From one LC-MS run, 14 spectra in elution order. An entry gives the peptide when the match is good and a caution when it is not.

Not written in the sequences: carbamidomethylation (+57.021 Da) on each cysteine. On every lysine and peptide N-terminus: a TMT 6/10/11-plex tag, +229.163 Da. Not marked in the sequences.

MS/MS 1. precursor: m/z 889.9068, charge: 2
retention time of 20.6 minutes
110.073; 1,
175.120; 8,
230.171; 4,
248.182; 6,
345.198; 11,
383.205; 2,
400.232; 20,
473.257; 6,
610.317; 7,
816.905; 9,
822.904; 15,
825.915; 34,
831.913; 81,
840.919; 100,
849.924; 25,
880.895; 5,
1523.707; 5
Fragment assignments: 110.073: H immonium, 175.120: y1, 230.171: intact tag, 345.198: b1, 383.205: y3-NH3, 400.232: y3, 473.257: b2, 610.317: b3, 840.919: precursor-H3PO4^2+, 880.895: precursor-H2O^2+
Best candidate: DQHLNNSSSS(ph)PQR 55%; else DQHLNNSS(ph)SSPQR 10%; else DQHLNNS(ph)SSSPQR 10%; else DQHLNNSSS(ph)SPQR 10%
Too few site-determining ions to place the modification firmly.

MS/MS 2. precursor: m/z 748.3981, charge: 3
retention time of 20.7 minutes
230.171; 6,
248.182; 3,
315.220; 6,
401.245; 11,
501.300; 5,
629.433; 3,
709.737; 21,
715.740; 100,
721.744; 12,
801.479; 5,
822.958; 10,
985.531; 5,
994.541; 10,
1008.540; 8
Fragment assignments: 230.171: intact tag, 315.220: y3^2+, 401.245: y5^2+, 501.300: b2, 629.433: y3, 715.740: precursor-H3PO4^3+, 801.479: y5, 822.958: y12-H3PO4^2+
Best candidate: RDSS(ph)GGTKDGDRPK 25%; else RDS(ph)SGGTKDGDRPK 25%; else RDSSGGT(ph)KDGDRPK 10%; else none of these 40%
Too few site-determining ions to place the modification firmly.

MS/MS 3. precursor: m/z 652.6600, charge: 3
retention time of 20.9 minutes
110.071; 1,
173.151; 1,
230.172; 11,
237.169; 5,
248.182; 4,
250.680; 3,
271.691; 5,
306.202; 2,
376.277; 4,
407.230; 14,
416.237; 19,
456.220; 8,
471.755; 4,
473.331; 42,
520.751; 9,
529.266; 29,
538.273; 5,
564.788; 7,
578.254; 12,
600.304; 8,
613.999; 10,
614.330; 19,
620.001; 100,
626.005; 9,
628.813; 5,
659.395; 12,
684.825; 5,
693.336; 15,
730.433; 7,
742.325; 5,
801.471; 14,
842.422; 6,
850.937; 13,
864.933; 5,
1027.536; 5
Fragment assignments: 230.172: intact tag, 237.169: y2^2+, 271.691: b2^2+, 306.202: b3-H3PO4^2+, 376.277: y1, 407.230: b5-H3PO4^2+, 456.220: b5^2+, 471.755: b6-H3PO4^2+, 473.331: y2, 529.266: b7-H3PO4^2+, 564.788: b8-H3PO4^2+, 578.254: b7^2+, 600.304: b9-H3PO4^2+, 620.001: precursor-H3PO4^3+, 628.813: b10-H3PO4^2+, 659.395: y4, 693.336: b11-H3PO4^2+, 730.433: y5, 742.325: b11^2+, 801.471: y6, 1027.536: y8-H2O
Best candidate: RRS(ph)SDEDAAGEPK 90%; else RRSS(ph)DEDAAGEPK 10%
Too few site-determining ions to place the modification firmly.
Monoisotopic mass: 1954.9515 Da | Precursor mass error: +3.4 ppm | Stretches of unproven order: R1-R2, S3-D5, E6-D7, G10-E11

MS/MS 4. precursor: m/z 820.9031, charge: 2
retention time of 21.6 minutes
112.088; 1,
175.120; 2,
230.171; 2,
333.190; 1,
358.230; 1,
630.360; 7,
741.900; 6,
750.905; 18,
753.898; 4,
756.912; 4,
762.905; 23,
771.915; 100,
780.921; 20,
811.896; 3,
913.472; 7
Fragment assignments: 112.088: R-NH3 immonium, 175.120: y1, 230.171: intact tag, 333.190: y3, 358.230: b1, 630.360: y6, 771.915: precursor-H3PO4^2+, 811.896: precursor-H2O^2+, 913.472: b7-H3PO4
Best candidate: QGSGRES(ph)PSLASR 80%; else QGS(ph)GRESPSLASR 10%
Too few site-determining ions to place the modification firmly.

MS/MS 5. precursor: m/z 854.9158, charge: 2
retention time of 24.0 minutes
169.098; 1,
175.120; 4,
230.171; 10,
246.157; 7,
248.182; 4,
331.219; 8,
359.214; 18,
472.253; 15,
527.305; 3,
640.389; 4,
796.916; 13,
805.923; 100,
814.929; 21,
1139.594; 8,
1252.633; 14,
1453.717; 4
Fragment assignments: 169.098: int(PA), 175.120: y1, 230.171: intact tag, 246.157: y2, 331.219: a1, 359.214: b1, 472.253: y4, 527.305: b3, 640.389: b4, 805.923: precursor-H3PO4^2+, 1139.594: b9-H3PO4, 1252.633: y12-H3PO4
Best candidate: EPAITSQNS(ph)PEAR 80%; else EPAITS(ph)QNSPEAR 10%; else EPAIT(ph)SQNSPEAR 5%
Too few site-determining ions to place the modification firmly.

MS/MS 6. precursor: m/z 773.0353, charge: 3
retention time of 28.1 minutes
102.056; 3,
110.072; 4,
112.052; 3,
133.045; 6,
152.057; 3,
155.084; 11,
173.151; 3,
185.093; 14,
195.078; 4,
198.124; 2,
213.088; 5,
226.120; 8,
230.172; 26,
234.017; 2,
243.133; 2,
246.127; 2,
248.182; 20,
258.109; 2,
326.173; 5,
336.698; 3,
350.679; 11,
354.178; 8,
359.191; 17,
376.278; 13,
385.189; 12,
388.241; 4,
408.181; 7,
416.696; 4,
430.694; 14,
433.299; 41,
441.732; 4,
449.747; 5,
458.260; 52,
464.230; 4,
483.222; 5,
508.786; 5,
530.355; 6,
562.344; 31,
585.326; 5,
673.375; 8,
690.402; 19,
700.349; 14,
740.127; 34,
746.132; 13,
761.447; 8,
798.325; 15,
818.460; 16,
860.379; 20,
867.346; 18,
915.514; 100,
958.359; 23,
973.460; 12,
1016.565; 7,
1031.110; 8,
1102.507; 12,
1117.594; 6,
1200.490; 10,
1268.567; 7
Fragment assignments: 102.056: E immonium, 133.045: C(cam) immonium, 155.084: int(PG), 226.120: int(PGA), 230.172: intact tag, 243.133: int(IE), 258.109: int(QE), 336.698: y4-H2O^2+, 354.178: int(PGAQ), 376.278: y1, 388.241: b2, 433.299: y2, 449.747: y7-NH3^2+, 458.260: y7^2+, 483.222: int(PGAQE), 508.786: y8^2+, 562.344: y3, 585.326: b4-H3PO4, 673.375: y4-NH3, 690.402: y4, 700.349: b5-H3PO4, 761.447: y5, 798.325: b5, 818.460: y6, 860.379: b6-H3PO4, 915.514: y7, 958.359: b6, 973.460: b7-H3PO4, 1016.565: y8, 1102.507: b8-H3PO4, 1200.490: b8
Best candidate: SAS(ph)QDCIETTPGAQEGK 95%
Monoisotopic mass: 2316.0711 Da | Precursor mass error: +5.6 ppm | Stretches of unproven order: S1-A2, S3-D5, I7-E8

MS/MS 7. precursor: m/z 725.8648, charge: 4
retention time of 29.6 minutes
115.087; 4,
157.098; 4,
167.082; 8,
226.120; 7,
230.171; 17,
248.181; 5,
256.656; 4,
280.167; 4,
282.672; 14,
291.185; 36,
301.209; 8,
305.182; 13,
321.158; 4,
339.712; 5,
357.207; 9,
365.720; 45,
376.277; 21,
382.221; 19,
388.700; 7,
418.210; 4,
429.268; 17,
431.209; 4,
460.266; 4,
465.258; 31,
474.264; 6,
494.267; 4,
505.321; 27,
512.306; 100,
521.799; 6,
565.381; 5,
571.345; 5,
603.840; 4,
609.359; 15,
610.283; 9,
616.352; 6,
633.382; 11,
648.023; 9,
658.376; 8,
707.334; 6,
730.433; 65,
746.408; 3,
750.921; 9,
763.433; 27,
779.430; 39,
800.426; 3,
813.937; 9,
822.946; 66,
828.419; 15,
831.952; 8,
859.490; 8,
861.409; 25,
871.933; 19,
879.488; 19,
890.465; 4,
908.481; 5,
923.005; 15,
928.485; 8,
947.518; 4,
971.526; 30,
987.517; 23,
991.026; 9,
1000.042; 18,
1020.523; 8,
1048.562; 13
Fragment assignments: 226.120: int(PQ), 230.171: intact tag, 301.209: b1, 357.207: y4-NH3^2+, 365.720: y4^2+, 376.277: y1, 429.268: b2, 494.267: y6^2+, 505.321: y2, 512.306: b3-H3PO4, 609.359: b4-H3PO4, 610.283: b3, 616.352: y3-NH3, 633.382: y3, 707.334: b4, 730.433: y4, 750.921: y9-H3PO4^2+, 763.433: b6-H3PO4, 779.430: y10-H3PO4^2+, 822.946: y11-H3PO4^2+, 828.419: y10^2+, 861.409: b6, 871.933: y11^2+, 879.488: y12-H3PO4^2+, 890.465: y5, 908.481: b14-H3PO4^2+, 923.005: y13-H3PO4^2+, 928.485: y12^2+, 947.518: b8-H3PO4, 971.526: y14-H3PO4^2+, 987.517: y6, 1000.042: y15-H3PO4^2+, 1020.523: y14^2+, 1048.562: y16-H3PO4^2+
Best candidate: AQT(ph)PPGPSLSGSKS(ph)PCPQEK 70%; else AQT(ph)PPGPSLSGS(ph)KSPCPQEK 30%
Too few site-determining ions to place the modification firmly.

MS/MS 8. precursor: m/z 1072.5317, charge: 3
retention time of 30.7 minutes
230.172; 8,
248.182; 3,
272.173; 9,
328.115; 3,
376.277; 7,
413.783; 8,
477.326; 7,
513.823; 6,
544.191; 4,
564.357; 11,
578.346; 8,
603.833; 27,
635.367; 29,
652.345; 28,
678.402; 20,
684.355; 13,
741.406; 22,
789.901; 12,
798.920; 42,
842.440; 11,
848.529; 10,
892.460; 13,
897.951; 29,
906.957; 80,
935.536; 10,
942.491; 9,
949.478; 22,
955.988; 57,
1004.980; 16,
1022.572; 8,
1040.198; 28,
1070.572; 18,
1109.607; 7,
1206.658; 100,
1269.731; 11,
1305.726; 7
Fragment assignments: 230.172: intact tag, 328.115: int(PDD), 376.277: y1, 413.783: b4-H3PO4^2+, 477.326: y2, 513.823: b6-H3PO4^2+, 544.191: int(PDDSE), 564.357: y3, 578.346: b7-H3PO4^2+, 603.833: y10^2+, 635.367: b8-H3PO4^2+, 678.402: y4, 684.355: b8^2+, 741.406: b10-H3PO4^2+, 798.920: b11-H3PO4^2+, 842.440: b12-H3PO4^2+, 906.957: b13-H3PO4^2+, 935.536: y7, 1022.572: y8, 1109.607: y9, 1206.658: y10, 1269.731: b8-H3PO4, 1305.726: y11
Best candidate: GKLS(ph)AEENPDDSEVPSSSGINSTK 99%
Monoisotopic mass: 3214.5851 Da | Precursor mass error: -3.7 ppm | Stretches of unproven order: G1-N8, P9-E13, S18-I20

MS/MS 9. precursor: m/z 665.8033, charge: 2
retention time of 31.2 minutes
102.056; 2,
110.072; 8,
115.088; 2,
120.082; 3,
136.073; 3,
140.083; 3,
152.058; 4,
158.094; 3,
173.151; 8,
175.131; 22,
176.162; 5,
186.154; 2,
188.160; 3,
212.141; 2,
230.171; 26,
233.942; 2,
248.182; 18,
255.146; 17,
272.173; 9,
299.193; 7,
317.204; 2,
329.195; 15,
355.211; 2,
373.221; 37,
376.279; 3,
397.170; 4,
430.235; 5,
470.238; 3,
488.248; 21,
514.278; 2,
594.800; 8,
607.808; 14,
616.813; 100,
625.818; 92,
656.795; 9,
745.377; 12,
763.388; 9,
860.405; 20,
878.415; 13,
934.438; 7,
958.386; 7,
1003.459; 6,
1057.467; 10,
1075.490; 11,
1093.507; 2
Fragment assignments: 158.094: y1-NH3, 230.171: intact tag, 255.146: y2-NH3, 272.173: y2, 355.211: y3-H2O, 373.221: y3, 397.170: b1, 430.235: b2-H3PO4, 470.238: y4-H2O, 488.248: y4, 616.813: precursor-H3PO4^2+, 656.795: precursor-H2O^2+, 745.377: b5-H3PO4, 860.405: b6-H3PO4, 934.438: y8, 958.386: b6
Best candidate: S(ph)MSIDDTPR 98%
Monoisotopic mass: 1329.5839 Da | Precursor mass error: +6.1 ppm | Stretches of unproven order: M2-D5, P8-R9

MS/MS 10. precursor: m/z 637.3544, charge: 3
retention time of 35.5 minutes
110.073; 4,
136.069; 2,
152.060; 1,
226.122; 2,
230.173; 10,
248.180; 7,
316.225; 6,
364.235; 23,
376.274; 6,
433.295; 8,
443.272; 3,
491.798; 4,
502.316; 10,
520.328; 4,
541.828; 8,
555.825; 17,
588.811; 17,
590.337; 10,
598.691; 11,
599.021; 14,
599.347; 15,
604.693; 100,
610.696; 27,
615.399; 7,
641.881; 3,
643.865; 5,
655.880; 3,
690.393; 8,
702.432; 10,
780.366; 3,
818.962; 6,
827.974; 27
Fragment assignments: 364.235: b4^2+, 376.274: y1, 433.295: y2, 443.272: b6^2+, 491.798: b7^2+, 502.316: y3-H3PO4, 555.825: b8^2+, 590.337: b9-H2O^2+, 599.347: b9^2+, 604.693: precursor-H3PO4^3+, 615.399: y4-H3PO4, 655.880: b10^2+, 690.393: b11-H3PO4^2+, 702.432: y5-H3PO4
Best candidate: LRLDTGPQSLS(ph)GK 75%; else LRLDTGPQS(ph)LSGK 25%
Too few site-determining ions to place the modification firmly.

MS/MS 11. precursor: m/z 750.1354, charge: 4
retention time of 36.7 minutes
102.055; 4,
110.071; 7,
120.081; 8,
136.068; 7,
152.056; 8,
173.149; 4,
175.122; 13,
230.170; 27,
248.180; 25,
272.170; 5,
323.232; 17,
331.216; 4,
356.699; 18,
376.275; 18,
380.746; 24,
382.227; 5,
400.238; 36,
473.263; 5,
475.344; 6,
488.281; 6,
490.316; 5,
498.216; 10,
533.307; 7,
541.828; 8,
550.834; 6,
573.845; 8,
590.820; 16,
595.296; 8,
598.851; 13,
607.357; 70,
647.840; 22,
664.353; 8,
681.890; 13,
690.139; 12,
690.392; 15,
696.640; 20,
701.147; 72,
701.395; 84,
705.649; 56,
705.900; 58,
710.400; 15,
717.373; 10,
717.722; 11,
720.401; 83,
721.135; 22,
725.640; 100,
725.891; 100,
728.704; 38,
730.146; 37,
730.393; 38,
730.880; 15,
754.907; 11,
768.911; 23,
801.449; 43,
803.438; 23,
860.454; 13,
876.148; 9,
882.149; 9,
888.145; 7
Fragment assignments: 102.055: E immonium, 230.170: intact tag, 323.232: y3^2+, 331.216: b1, 380.746: y4^2+, 400.238: b2-H3PO4, 498.216: b2, 533.307: b5^2+, 541.828: b6-H3PO4^2+, 590.820: b6^2+, 598.851: b7-H3PO4^2+, 607.357: y8^2+, 647.840: b7^2+, 701.395: int(DDIK), 720.401: y10^2+, 725.640: precursor-H3PO4^4+, 725.891: precursor-H3PO4^4+ M+1, 730.880: b9-H3PO4^2+, 754.907: y11-H3PO4^2+, 803.438: y12-H3PO4^2+, 860.454: y13-H3PO4^2+
Best candidate: TS(ph)PLKDNPS(ph)PEPQLDDIKR 95%
Monoisotopic mass: 2996.5230 Da | Precursor mass error: -3.5 ppm | Stretches of unproven order: P3-K5, P8-S9, P10-E11, P12-D15, I17-R19

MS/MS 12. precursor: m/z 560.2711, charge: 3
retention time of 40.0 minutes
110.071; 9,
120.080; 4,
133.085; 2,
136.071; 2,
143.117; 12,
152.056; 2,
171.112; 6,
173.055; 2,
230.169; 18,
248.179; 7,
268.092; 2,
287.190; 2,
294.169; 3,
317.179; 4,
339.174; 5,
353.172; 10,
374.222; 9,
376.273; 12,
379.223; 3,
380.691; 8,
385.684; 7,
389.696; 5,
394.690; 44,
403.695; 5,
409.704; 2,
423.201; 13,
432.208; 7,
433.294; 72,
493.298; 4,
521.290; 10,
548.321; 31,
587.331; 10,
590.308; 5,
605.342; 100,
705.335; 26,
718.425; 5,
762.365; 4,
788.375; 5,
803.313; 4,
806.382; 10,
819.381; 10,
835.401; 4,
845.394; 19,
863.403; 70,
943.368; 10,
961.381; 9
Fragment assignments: 120.080: F immonium, 143.117: int(GL-CO), 171.112: int(GL), 173.055: int(GD), 230.169: intact tag, 287.190: b1, 294.169: y4-H2O^2+, 374.222: b2, 376.273: y1, 379.223: y6-H2O^2+, 433.294: y2, 493.298: a3, 521.290: b3, 548.321: y3, 587.331: y4-H2O, 590.308: b4-H3PO4, 605.342: y4, 705.335: b5-H3PO4, 718.425: y5, 803.313: b5, 806.382: b6-H3PO4, 863.403: b7-H3PO4, 943.368: b7-H2O, 961.381: b7
Best candidate: GSFS(ph)DTGLGDGK 99%
Monoisotopic mass: 1677.8017 Da | Precursor mass error: -6.1 ppm | Stretches of unproven order: S4-D5, T6-G7

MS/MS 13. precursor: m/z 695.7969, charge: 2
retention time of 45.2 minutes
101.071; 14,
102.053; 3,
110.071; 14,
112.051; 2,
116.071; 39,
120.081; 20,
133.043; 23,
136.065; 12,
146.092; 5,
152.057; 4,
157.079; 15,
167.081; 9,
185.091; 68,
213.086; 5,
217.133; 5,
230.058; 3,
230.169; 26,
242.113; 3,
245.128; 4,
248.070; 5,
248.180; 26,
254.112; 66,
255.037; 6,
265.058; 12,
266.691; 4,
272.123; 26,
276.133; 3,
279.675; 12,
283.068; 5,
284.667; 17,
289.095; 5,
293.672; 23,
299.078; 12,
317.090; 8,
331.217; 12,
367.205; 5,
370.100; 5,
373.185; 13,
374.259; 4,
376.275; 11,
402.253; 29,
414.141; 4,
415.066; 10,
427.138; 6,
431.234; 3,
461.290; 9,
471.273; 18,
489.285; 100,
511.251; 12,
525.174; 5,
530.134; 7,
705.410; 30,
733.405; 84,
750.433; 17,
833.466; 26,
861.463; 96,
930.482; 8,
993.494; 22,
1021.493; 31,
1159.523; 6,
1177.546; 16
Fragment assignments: 101.071: Q immonium, 116.071: y1, 120.081: F immonium, 133.043: C(cam) immonium, 185.091: y2-H3PO4, 217.133: int(PF-CO), 230.058: int(CS-H2O), 230.169: intact tag, 245.128: int(PF), 248.070: int(CS), 255.037: int(SS(ph)), 265.058: y2-H2O, 272.123: y3-H3PO4, 276.133: int(FQ), 283.068: y2, 289.095: int(QC), 331.217: b1, 370.100: y3, 373.185: int(PFQ), 374.259: a2, 402.253: b2, 415.066: int(CSS(ph)), 461.290: a3, 471.273: b3-H2O, 489.285: b3, 530.134: y4, 705.410: a5, 733.405: b5, 833.466: a6, 861.463: b6, 993.494: a7, 1021.493: b7, 1177.546: b9-H3PO4
Best candidate: TASPFQCSS(ph)P 99%
Monoisotopic mass: 1389.5839 Da | Precursor mass error: -3.3 ppm | Stretches of unproven order: P4-F5

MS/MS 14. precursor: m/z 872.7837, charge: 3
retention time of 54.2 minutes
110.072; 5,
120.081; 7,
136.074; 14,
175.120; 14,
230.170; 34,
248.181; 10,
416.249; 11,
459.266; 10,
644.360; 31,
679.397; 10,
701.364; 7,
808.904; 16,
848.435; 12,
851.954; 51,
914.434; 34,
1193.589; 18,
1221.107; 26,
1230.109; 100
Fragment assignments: 136.074: Y immonium, 175.120: y1, 230.170: intact tag, 416.249: b1, 459.266: y4, 644.360: b3, 679.397: b7^2+, 808.904: y11^2+, 851.954: b10^2+, 914.434: y7
Best candidate: WLDINEKTEDYYENLGR 90%
Monoisotopic mass: 2615.3273 Da | Precursor mass error: +0.7 ppm | Stretches of unproven order: L2-D3, I4-E6, T8-D10, Y11-E13, N14-G16

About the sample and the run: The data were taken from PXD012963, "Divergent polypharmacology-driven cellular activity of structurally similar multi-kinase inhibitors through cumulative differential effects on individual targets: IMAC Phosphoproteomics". Taxon: Homo sapiens. The study compares two structurally related multi-kinase inhibitors, foretinib and cabozantinib, in lung cancer cells to explain their different anticancer activity. This dataset holds IMAC phosphoproteomics of H1155 cells treated with either drug or DMSO in duplicate, with all six samples combined in one TMT 6-plex pool and split into fractions. Sample conditions: strain: NCI-H1155; material: cells; health: lung cancer cell line; dose: 1 µM; time: 3 h; extract: IMAC phosphopeptide enrichment; tmt channels: DMSO vehicle, foretinib, cabozantinib (duplicates each). The enzyme used for digestion was trypsin. Instrument of acquisition: Q Exactive.